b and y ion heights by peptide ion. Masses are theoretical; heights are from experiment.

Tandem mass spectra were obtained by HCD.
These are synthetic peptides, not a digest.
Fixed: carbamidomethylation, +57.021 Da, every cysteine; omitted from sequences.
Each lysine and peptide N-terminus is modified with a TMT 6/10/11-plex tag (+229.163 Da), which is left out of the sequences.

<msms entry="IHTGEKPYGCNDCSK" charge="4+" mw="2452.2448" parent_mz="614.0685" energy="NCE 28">
<mz>232.158 240.660 291.184 312.173 319.695 343.254 369.686 375.566 376.276 384.216 407.917 426.708 462.271 463.308 480.313 481.278 506.723 534.622 562.845 572.636 610.978 623.338 658.654 664.322 665.292 692.903 721.414 738.365 767.425 801.429 852.408 858.451 908.442 915.964 936.953 1012.439 1069.460 1329.577</mz>
<intensity>0.03 0.04 0.05 0.10 0.04 0.06 0.04 0.25 0.36 0.08 0.06 0.04 0.10 0.79 0.11 0.10 0.02 0.16 1.00 0.18 0.90 0.48 0.10 0.10 0.13 0.13 0.13 0.17 0.03 0.11 0.06 0.08 0.02 0.14 0.01 0.01 0.02 0.01</intensity>
<annotation>"y(2)^2" "b(2)^2" "b(3)^2" "y(3)^2" "b(4)^2" "b(1)" "y(4)^2" "b(6)^3" "y(1)" "b(5)^2" "b(7)^3" "y(5)^2" "b(8)^3" "y(2)" "b(2)" "b(9)^3" "y(6)^2" "b(10)^3" "b(6)^2" "b(11)^3" "b(12)^3" "y(3)" "y(13)^3" "b(13)^3" "y(9)^2" "b(8)^2" "b(9)^2" "y(4)" "b(5)" "b(10)^2" "y(5)" "b(11)^2" "y(11)^2" "b(12)^2" "y(12)^2" "y(6)" "y(7)" "y(9)"</annotation>
</msms>

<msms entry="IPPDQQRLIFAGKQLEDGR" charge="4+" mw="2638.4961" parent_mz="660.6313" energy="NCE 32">
<mz>175.119 232.140 343.254 347.167 532.806 641.724 645.890 652.387 663.379 675.372 684.410 731.914 765.119 766.424 788.456 803.462 822.469</mz>
<intensity>0.04 1.00 0.58 0.08 0.04 0.04 0.04 0.27 0.65 0.12 0.04 0.04 0.08 0.42 0.04 0.46 0.04</intensity>
<annotation>"y(1)" "y(2)" "b(1)" "y(3)" "b(7)^2" "b(13)^3" "b(9)^2" "b(4)" "y(15)^3" "y(10)^2" "b(14)^3" "y(11)^2" "b(16)^3" "y(18)^3" "y(12)^2" "b(17)^3" "b(18)^3"</annotation>
</msms>

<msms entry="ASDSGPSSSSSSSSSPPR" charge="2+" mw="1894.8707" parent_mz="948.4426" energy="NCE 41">
<mz>175.119 272.172 301.207 369.224 388.239 456.257 503.266 590.298 630.321 647.320 804.385 831.405 891.417 918.437 978.449 1005.469 1065.481 1249.566 1306.587 1393.619</mz>
<intensity>0.19 0.08 0.36 0.44 0.17 0.13 1.00 0.23 0.07 0.21 0.14 0.11 0.10 0.07 0.10 0.08 0.07 0.08 0.12 0.24</intensity>
<annotation>"y(1)" "y(2)" "b(1)" "y(3)" "b(2)" "y(4)" "b(3)" "b(4)" "y(6)" "b(5)" "y(8)" "b(7)" "y(9)" "b(8)" "y(10)" "b(9)" "y(11)" "y(13)" "y(14)" "y(15)"</annotation>
</msms>

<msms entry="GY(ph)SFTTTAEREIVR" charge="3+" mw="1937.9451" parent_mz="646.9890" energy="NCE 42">
<mz>175.119 274.187 287.192 336.711 387.271 401.233 436.751 487.275 516.314 530.221 537.799 588.323 617.253 661.857 705.373 712.326 764.322 776.848 833.390 865.369 872.495 882.924</mz>
<intensity>1.00 0.13 0.13 0.17 0.18 0.02 0.07 0.07 0.15 0.14 0.09 0.09 0.37 0.04 0.04 0.06 0.24 0.07 0.05 0.04 0.03 0.07</intensity>
<annotation>"y(1)" "y(2)" "b(1)" "y(5)^2" "y(3)" "y(6)^2" "y(7)^2" "y(8)^2" "y(4)" "b(2)" "y(9)^2" "y(10)^2" "b(3)" "y(11)^2" "y(12)^2" "b(10)^2" "b(4)" "b(11)^2" "b(12)^2" "b(5)" "y(7)" "b(13)^2"</annotation>
</msms>